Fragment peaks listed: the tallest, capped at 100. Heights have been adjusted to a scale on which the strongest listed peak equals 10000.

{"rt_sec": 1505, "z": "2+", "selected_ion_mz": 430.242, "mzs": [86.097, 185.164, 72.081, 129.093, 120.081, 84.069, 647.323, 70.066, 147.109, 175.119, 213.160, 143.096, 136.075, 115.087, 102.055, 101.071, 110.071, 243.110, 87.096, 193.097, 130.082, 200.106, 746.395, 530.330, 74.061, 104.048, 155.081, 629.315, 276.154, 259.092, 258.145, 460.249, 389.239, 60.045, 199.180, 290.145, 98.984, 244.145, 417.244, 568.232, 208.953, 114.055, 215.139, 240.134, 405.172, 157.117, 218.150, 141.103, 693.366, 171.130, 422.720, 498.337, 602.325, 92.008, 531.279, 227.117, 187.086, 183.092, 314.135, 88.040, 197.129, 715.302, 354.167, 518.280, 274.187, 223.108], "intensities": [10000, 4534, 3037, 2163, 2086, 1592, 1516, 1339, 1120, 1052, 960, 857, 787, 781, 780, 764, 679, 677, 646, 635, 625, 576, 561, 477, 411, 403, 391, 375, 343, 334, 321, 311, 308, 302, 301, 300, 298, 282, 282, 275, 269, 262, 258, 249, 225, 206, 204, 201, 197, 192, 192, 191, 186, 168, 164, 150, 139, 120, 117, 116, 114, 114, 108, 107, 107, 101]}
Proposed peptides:
1. LVEELEK (98%)
Formula: C38H66N8O14
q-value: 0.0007
Assignments: imm L/I = 86.097, a2 = 185.164, imm V = 72.081, y5 = 647.323, b2 = 213.160, imm E = 102.055, y6 = 746.395, y5-18 = 629.315, y2 = 276.154, int EE = 259.092, y2-18 = 258.145, y3 = 389.239, y4 = 518.280

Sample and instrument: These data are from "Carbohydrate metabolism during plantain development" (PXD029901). Biological source: Musa AAB Group. Experimental condition: material: fruit pulp; extract: phenol extraction, ammonium acetate precipitation, tryptic digest. The enzyme used for digestion was trypsin. Data were collected on Q Exactive.